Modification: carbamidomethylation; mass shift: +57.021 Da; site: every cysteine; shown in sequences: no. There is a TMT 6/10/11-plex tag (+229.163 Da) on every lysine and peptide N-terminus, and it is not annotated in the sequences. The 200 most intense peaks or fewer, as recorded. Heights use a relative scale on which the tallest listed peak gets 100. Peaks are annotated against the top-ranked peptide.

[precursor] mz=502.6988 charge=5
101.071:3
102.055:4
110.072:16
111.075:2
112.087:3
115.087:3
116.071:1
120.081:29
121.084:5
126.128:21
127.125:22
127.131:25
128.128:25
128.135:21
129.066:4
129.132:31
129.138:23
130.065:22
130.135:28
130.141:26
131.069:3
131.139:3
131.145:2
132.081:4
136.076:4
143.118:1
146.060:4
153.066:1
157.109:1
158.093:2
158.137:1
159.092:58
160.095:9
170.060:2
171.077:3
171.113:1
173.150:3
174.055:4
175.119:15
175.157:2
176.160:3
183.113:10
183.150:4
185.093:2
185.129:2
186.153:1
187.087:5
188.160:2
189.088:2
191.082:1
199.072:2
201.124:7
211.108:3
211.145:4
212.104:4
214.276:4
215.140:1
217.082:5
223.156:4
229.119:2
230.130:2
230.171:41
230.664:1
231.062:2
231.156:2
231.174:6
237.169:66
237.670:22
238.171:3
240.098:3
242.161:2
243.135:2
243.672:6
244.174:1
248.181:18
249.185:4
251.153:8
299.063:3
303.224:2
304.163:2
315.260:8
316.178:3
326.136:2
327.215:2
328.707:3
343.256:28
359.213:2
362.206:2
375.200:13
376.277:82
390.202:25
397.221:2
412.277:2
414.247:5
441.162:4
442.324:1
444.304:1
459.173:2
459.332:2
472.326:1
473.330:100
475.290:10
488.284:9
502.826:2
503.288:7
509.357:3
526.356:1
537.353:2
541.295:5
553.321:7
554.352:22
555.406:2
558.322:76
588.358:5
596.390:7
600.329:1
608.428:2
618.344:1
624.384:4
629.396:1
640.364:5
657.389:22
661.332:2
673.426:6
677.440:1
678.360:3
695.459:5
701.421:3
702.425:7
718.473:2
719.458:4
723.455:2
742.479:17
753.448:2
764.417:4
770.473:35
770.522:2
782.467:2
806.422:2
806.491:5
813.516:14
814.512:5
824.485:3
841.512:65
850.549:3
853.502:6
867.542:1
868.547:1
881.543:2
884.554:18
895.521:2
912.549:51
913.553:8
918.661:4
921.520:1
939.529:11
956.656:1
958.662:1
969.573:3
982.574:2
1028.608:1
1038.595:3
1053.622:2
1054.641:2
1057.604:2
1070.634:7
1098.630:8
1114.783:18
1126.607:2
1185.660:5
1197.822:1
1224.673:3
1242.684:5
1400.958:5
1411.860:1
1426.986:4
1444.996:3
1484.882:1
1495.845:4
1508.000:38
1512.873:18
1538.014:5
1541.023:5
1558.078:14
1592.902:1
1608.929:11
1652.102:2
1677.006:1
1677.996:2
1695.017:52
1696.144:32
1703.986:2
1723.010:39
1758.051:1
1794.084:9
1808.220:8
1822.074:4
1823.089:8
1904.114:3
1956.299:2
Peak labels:
* 376.277 = y1
* 473.330 = y2
* 237.169 = y2++
* 588.358 = y3
* 1411.860 = y11
* 558.322 = b3
* 657.389 = b4
* 770.473 = b5
* 841.512 = b6
* 912.549 = b7
* 1098.630 = b8
* 1185.660 = b9
* 1242.684 = b10
* 1608.929 = b13
* 541.295 = b3-NH3
* 640.364 = b4-NH3
* 753.448 = b5-NH3
* 824.485 = b6-NH3
* 895.521 = b7-NH3
* 1224.673 = b10-H2O
* 1703.986 = b14-H2O
* 1904.114 = b16-H2O
* 629.396 = a4
* 742.479 = a5
* 813.516 = a6
* 884.554 = a7
* 1070.634 = a8
* 143.118 = internal GI-CO
* 171.113 = internal GI
* 183.113 = internal VT-H2O
* 183.150 = internal PL-CO
* 185.129 = internal LA
* 189.088 = internal TD-CO
* 199.072 = internal TD-H2O
* 201.124 = internal VT
* 211.145 = internal PL
* 217.082 = internal TD
* 327.215 = internal GIR
* 414.247 = internal SGIR
* 112.087 = Imm-R-NH3
* 159.092 = Imm-W
* 230.171 = whole tag
* 126.128 = tag reporter
* 127.125 = tag reporter
* 127.131 = tag reporter
* 128.128 = tag reporter
* 128.135 = tag reporter
* 129.132 = tag reporter
* 129.138 = tag reporter
* 130.135 = tag reporter
* 130.141 = tag reporter
* 131.139 = tag reporter
* 131.145 = tag reporter
* 160.095 = Imm-W iso1
* 237.670 = y2++ iso1
* 238.171 = y2++ iso2
* 913.553 = b7 iso1
Interpretation: RGDVLAAWSGIRPLVTDPK (confidence 0.99)
Formula: C108[13C]8H191N29[15N]2O30 | Monoisotopic mass: 2508.4582 Da | Precursor error: -0.2 ppm | Matched intensity: 56% | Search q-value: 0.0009 | Residues whose order the peaks leave open: R1-D3, I11-P13, L14-T16

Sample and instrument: The sample material stems from Homo sapiens. Protease for the digest: trypsin. The experiment used Q Exactive HF-X as its mass spectrometer. These are deconvoluted peaks, so an ion of higher charge, the precursor included, can appear at its 1+ m/z.